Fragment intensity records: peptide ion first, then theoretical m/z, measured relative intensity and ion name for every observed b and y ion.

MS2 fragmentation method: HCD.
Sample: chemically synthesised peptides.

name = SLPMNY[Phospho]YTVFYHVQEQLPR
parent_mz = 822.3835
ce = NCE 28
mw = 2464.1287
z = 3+
201.123/231 b2
272.172/154 y2
503.775/385 y8^2
513.314/77 y4
642.357/77 y5
658.841/385 y10^2
758.899/231 y12^2
770.416/692 y6
840.431/231 y13^2
869.484/692 y7
949.353/77 b7
961.945/231 y14^2
1006.543/462 y8
1018.967/846 y15^2
1084.487/385 y16^2
1133.014/1000 y17^2
1316.675/231 y10

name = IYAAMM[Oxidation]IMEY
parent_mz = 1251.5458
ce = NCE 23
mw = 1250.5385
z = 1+
419.229/20 b4
442.164/20 y3
550.269/50 b5
555.248/20 y4
697.305/580 b6
702.284/100 y5
810.389/1000 b7
833.324/100 y6
904.361/70 y7
941.429/550 b8
975.398/110 y8
1070.472/850 b9

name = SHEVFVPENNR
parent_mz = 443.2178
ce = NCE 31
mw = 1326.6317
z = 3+
175.119/40 y1
225.098/140 b2
289.162/20 y2
315.154/540 y5^2
354.141/260 b3
403.205/210 y3
453.209/390 b4
532.247/290 y4
552.278/10 y9^2
600.278/440 b5
629.300/1000 y5
699.346/70 b6

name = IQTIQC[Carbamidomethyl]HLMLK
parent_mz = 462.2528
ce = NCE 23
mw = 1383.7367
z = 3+
147.113/55 y1
242.150/178 b2
343.198/14 b3
465.238/68 y7^2
504.321/14 y4
521.780/96 y8^2
572.304/1000 y9^2
619.823/14 b10^2
636.334/247 y10^2
641.380/41 y5
801.411/55 y6
929.470/68 y7

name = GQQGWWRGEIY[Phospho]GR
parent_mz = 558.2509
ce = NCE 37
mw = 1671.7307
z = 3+
175.119/190 y1
186.087/380 b2
232.140/70 y2
314.146/30 b3
465.713/230 y7^2
475.170/200 y3
558.753/640 y8^2
588.254/250 y4
651.793/270 y9^2
680.303/1000 y10^2
744.333/130 y11^2
774.318/470 y6

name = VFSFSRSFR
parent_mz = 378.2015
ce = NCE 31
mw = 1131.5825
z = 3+
175.119/150 y1
247.144/30 b2
322.187/10 y2
326.680/30 y5^2
400.214/70 y6^2
409.219/60 y3
443.730/970 y7^2
517.264/1000 y8^2

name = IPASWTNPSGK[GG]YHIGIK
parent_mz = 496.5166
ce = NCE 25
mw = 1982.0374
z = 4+
147.113/70 y1
211.144/30 b2
282.181/10 b3
317.218/30 y3
369.213/20 b4
405.228/410 y10^3
430.302/20 y4
443.242/30 y11^3
476.925/20 y12^3
515.296/150 y8^2
555.293/80 b5
556.283/20 b14^3
558.812/130 y9^2
567.361/20 y5
575.290/20 b15^3
607.338/1000 y10^2
612.985/20 b16^3
623.992/190 y16^3
656.340/130 b6
664.359/60 y11^2
714.883/30 y12^2
730.425/30 y6
770.383/90 b7
862.431/10 b15^2
886.958/20 y15^2
1029.584/20 y8
1116.616/10 y9

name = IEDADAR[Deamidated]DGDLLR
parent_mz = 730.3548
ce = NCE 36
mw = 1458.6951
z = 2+
175.119/320 y1
243.134/530 b2
288.203/100 y2
358.161/490 b3
401.287/580 y3
429.198/50 b4
516.314/50 y4
544.225/60 b5
573.336/980 y5
615.262/20 b6
643.299/30 b12^2
688.362/1000 y6
845.448/130 y7
916.485/170 y8
1031.512/100 y9
1102.549/50 y10
1217.576/70 y11
1285.591/30 b12
1346.618/20 y12

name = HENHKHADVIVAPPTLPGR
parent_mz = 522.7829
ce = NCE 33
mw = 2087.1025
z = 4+
165.100/60 y3^2
175.119/90 y1
267.109/110 b2
320.692/240 y6^2
329.193/310 y3
356.837/20 b9^3
369.219/830 y7^2
381.152/20 b3
394.532/30 b10^3
427.555/20 b11^3
427.704/20 b7^2
442.277/130 y4
485.218/180 b8^2
518.211/50 b4
534.752/600 b9^2
543.325/240 y5
591.294/730 b10^2
640.378/1000 y6
640.828/390 b11^2
676.347/370 b12^2
737.430/370 y7
808.468/60 y8
969.429/30 b8

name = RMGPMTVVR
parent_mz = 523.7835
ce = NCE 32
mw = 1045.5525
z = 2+
175.119/1000 y1
274.187/40 y2
288.149/30 b2
337.659/40 b6^2
345.170/40 b3
351.702/20 y6^2
373.256/20 y3
387.193/20 b7^2
436.728/10 b8^2
445.733/20 y8^2
474.303/30 y4
573.264/80 b5
674.311/220 b6
702.397/90 y6
759.418/340 y7
773.380/420 b7
872.448/360 b8
890.459/420 y8

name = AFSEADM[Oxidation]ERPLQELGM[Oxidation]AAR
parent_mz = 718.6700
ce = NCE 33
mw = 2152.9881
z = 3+
175.119/222 y1
219.113/867 b2
306.145/289 b3
317.193/89 y3
435.187/44 b4
521.250/378 y5
629.340/244 y11^2
634.334/200 y6
693.862/156 y12^2
763.377/200 y7
767.379/355 y13^2
824.893/467 y14^2
860.411/822 y15^2
891.435/133 y8
924.933/355 y16^2
968.449/1000 y17^2
1041.983/44 y18^2
1101.572/111 y10

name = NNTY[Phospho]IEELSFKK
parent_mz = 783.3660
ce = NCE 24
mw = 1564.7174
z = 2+
147.113/330 y1
229.093/940 b2
275.208/200 y2
330.141/330 b3
422.276/260 y3
509.308/910 y4
573.170/500 b4
618.799/70 y9^2
622.392/470 y5
669.323/1000 y10^2
686.255/340 b5
726.345/920 y11^2
751.435/510 y6
815.297/250 b6
880.477/860 y7
944.340/280 b7
993.562/990 y8
1057.424/200 b8
1236.591/980 y9
1337.639/940 y10

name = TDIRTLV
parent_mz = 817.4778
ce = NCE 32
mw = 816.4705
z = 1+
486.267/40 b4
488.319/20 y4
587.315/10 b5
601.403/1000 y5
700.399/20 b6

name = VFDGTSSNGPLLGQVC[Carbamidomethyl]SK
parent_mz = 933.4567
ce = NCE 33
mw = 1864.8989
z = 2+
147.113/60 y1
234.145/160 y2
247.144/120 b2
362.171/100 b3
394.175/540 y3
419.193/30 b4
493.244/340 y4
501.276/20 y9^2
520.240/40 b5
621.302/120 y5
678.324/1000 y6
791.408/360 y7
808.347/20 b8
865.369/40 b9
904.492/40 y8
1001.545/340 y9
1058.566/410 y10
1075.505/20 b11
1172.609/170 y11
1259.641/170 y12
1346.673/160 y13
1447.721/30 y14
1504.742/40 y15
1619.769/30 y16